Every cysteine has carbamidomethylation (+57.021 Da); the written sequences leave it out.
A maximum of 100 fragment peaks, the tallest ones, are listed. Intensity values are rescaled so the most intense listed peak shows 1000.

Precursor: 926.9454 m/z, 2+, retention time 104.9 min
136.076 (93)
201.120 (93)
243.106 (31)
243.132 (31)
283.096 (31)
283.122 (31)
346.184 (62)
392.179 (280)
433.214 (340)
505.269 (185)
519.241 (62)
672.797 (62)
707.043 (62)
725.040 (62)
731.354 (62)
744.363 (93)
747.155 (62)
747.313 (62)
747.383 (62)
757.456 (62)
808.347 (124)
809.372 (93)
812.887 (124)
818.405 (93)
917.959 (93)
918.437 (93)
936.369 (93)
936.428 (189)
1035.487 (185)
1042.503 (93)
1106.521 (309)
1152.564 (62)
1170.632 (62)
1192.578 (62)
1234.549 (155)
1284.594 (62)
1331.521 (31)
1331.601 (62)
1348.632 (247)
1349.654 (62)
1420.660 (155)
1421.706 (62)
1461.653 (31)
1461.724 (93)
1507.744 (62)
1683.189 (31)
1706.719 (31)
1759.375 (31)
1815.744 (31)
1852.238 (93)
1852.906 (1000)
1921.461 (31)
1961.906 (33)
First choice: DLYINQAVQM[Oxidation]DISGNR, probability 0.99
Chemical formula: C77H125N23O28S | Calculated monoisotopic mass: 1851.8785 Da | Precursor error: -1.2 ppm | Explained intensity: 52% | Bonds covered: 10 of 15 | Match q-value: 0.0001 | Source protein: Small ribosomal subunit protein eS7y (RPS7B, Q9M885) | Protein positions: 43-58 | Organism: Arabidopsis thaliana | Observed mass: 1851.876 Da
What each peak is: 346.184 -> y3 | 433.214 -> y4 | 808.347 -> y7 | 936.428 -> y8 | 1035.487 -> y9 | 1106.521 -> y10 | 1348.632 -> y12 | 1461.724 -> y13 | 731.354 -> y13^2+ | 812.887 -> y14^2+ | 392.179 -> b3 | 505.269 -> b4 | 818.405 -> b7 | 1192.578 -> b10 | 1420.660 -> b12 | 744.363 -> y7-CH4SO | 1331.601 -> y12-NH3 | 201.120 -> a2 | 917.959 -> parent-H2O^2+ | 918.437 -> parent-NH3^2+ | 136.076 -> imm. Y

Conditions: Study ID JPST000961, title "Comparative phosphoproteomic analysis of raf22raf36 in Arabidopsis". Sample organism: Arabidopsis thaliana. The protein sample was treated with trypsin for digestion. Analysis was carried out on TripleTOF 5600.